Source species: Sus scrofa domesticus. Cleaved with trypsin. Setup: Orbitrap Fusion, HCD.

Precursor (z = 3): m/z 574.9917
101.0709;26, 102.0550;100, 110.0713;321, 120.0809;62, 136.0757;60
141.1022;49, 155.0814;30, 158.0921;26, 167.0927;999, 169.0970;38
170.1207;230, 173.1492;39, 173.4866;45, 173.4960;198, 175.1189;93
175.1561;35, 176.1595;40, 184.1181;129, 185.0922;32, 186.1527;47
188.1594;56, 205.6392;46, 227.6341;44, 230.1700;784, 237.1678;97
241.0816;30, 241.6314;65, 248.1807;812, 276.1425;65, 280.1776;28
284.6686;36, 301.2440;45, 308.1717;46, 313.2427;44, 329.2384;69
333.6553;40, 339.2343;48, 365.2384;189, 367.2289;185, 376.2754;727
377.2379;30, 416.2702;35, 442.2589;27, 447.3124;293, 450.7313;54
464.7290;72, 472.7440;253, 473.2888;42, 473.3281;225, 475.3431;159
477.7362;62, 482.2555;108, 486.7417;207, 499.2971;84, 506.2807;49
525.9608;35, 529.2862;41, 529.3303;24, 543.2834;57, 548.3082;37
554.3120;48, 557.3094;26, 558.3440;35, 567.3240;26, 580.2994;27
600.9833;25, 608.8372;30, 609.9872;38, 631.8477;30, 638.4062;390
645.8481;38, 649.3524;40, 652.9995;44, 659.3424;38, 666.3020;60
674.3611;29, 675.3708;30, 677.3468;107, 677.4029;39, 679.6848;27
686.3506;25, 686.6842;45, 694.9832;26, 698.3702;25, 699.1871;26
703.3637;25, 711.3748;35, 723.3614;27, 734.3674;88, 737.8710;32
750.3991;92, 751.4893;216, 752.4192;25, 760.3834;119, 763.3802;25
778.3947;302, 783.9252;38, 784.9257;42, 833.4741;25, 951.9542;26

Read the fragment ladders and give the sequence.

The 3+ precursor ion, m/z 574.9917, has neutral mass 1721.953 Da.

For the y series, read from the C-terminus and start from water plus a proton (19.018):
y1 376.2754: +357.2576 = K(+229.16)
y2 475.3431: +99.0677 = V
y3 638.4062: +163.0631 = Y
y4 751.4893: +113.0831 = L/I
Step from the last y ion to MH+: 971.47 = unidentified residues

Take a proton (1.007) as the start and read the b series from the N-terminus:
b1 329.2384: +328.2311 = V with the terminal +229.16
b2 416.2702: +87.0318 = S
b4 677.3468: +261.0766 = possibly C(+57.02) + T, or M(+15.99) + N
b5 778.3947: +101.0479 = T

b 778.3947 plus y 751.4893 differs from the neutral mass plus two protons by 194.08 = H(+57.02)

Combined: [TMT6plex]-VS[261.0766]TH[Carbamidomethyl]LYVK[TMT6plex]. These steps give only the mass of each gap. Mass does not tell L from I, so L stands for either.

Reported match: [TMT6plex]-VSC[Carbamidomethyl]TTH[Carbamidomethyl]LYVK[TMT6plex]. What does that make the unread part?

C[Carbamidomethyl]T weighs 261.078, for the gap of 261.0766.
Calculated mass 1721.954 Da; observed 1721.953 Da.

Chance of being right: 90%
Peak labels: 110.0713 -> imm. H, 136.0757 -> imm. Y, 230.1700 -> whole tag, 301.2440 -> a1, 329.2384 -> b1, 376.2754 -> y1, 416.2702 -> b2, 473.2888 -> y5^2, 475.3431 -> y2, 477.7362 -> b6-18^2, 486.7417 -> b6^2, 543.2834 -> b7^2, 548.3082 -> a3, 638.4062 -> y3, 649.3524 -> a4, 659.3424 -> b4-18, 677.3468 -> b4, 750.3991 -> a5, 751.4893 -> y4, 760.3834 -> b5-18, 778.3947 -> b5